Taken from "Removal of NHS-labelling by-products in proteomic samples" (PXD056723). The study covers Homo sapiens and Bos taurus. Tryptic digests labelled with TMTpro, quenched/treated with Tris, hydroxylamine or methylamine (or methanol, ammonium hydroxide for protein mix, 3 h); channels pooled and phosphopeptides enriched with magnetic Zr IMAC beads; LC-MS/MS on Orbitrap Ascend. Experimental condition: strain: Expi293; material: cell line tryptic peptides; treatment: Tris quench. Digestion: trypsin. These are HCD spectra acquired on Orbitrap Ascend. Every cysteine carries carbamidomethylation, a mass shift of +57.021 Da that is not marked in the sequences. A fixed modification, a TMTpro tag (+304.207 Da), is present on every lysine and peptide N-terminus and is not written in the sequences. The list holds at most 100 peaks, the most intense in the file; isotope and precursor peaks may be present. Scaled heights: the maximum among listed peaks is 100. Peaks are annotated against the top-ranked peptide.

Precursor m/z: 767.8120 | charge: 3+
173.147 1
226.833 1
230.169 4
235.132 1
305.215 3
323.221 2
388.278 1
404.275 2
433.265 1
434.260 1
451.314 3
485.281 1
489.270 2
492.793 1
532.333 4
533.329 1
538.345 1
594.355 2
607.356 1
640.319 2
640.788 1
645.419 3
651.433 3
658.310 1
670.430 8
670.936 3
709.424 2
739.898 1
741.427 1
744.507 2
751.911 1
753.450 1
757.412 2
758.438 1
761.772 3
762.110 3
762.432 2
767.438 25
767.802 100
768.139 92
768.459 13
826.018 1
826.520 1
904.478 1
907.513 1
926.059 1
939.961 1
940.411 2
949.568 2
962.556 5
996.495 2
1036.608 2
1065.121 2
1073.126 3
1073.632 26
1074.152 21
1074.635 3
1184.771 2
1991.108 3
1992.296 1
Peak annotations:
451.314,y1 +K
538.345,y2 +S
651.433,y3 +L
433.265,y5^2+ +VD
962.556,y6 +P
949.568,y11^2+
404.275,b1 +V
532.333,b2 +Q
645.419,b3 +I
744.507,b4 +V
670.430,b6^2+ +YK
826.018,b9^2+ +PVD
926.059,b11^2+ +LS
670.936,b6^2+ iso1
826.520,b9^2+ iso1
Rank 1: VQIVYKPVDLSK
How sure: 99%
Mods: only the fixed ones; Elemental formula: C89[13C]21H184N18[15N]6O27; Calculated mass: 2300.4289 Da; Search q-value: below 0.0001; Neutral mass: 2300.414 Da